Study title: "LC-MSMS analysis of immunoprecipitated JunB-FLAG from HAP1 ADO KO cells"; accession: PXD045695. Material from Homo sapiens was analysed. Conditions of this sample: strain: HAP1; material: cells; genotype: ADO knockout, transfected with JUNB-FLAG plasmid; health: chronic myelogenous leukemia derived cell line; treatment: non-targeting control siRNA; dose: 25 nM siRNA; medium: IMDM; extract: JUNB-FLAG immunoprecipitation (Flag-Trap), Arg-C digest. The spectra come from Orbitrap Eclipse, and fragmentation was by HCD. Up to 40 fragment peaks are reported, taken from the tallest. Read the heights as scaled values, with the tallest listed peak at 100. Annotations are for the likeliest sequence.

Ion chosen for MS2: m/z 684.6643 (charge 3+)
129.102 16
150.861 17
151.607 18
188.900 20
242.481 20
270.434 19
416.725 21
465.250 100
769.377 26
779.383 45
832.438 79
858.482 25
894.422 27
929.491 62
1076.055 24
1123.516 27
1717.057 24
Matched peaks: 832.438: y7, 416.725: y7²⁺, 929.491: y8, 465.250: y8²⁺, 779.383: b7, 1123.516: b10
Possible peptides:
1) WAVDHGIPSC[Carbamidomethyl]PPNIMTTR, about even